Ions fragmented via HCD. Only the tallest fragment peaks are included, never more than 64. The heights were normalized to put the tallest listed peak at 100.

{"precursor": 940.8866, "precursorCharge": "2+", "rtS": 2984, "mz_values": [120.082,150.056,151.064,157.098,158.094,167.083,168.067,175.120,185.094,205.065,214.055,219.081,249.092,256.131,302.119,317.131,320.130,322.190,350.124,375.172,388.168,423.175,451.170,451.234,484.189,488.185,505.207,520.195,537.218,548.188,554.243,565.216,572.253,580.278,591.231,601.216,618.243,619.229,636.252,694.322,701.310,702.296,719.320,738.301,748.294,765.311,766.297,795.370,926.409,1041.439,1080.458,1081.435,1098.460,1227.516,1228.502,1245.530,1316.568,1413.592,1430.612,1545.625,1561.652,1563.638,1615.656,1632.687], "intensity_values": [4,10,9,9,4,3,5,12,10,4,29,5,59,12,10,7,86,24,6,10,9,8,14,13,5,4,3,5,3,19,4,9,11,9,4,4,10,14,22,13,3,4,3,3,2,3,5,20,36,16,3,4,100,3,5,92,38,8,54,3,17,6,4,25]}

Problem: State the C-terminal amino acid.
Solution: Arginine, R.

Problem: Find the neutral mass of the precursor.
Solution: M = (m/z − 1.00728) × 2 = 1879.759 Da.

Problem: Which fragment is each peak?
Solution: 120.082 = immonium F, 158.094 = y_1-NH3, 175.120 = y_1, 185.094 = b_2-CH4SO, 219.081 = int. M(ox)A, 249.092 = b_2, 256.131 = b_3-CH4SO, 302.119 = b_3-H2O, 317.131 = int. AMN, 320.130 = b_3, 322.190 = y_2, 350.124 = int. M(ox)AM, 388.168 = int. AMNA, 423.175 = a_4, 451.170 = b_4, 451.234 = y_3, 537.218 = a_5, 548.188 = b_5-NH3, 565.216 = b_5, 572.253 = b_6-CH4SO, 580.278 = y_4, 618.243 = b_6-H2O, 619.229 = b_6-NH3, 636.252 = b_6, 694.322 = y_5, 719.320 = b_7-CH4SO, 765.311 = b_7-H2O, 766.297 = b_7-NH3, 795.370 = y_6, 926.409 = y_7, 1041.439 = y_8, 1080.458 = y_9-H2O, 1081.435 = y_9-NH3, 1098.460 = y_9, 1227.516 = y_10-H2O, 1228.502 = y_10-NH3, 1245.530 = y_10, 1316.568 = y_11, 1413.592 = y_12-NH3, 1430.612 = y_12, 1561.652 = y_13, 1615.656 = y_14-NH3, 1632.687 = y_14

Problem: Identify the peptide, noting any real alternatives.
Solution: TM(ox)AMNAFGDMTNEEFR
How sure: very high, 99%
Alternatives: none found

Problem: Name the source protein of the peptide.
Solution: Cathepsin L2 (CTSV, O60911), residues 74 to 89.

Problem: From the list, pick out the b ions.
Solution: b2, b3, b4, b5 and b6.

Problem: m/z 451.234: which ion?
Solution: The peak at m/z 451.234 is assigned to y_3, which represents the last 3 residues (EFR), charge 1+.

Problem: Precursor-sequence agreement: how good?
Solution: Theoretical m/z = 940.8842, thus error = +2.5 ppm.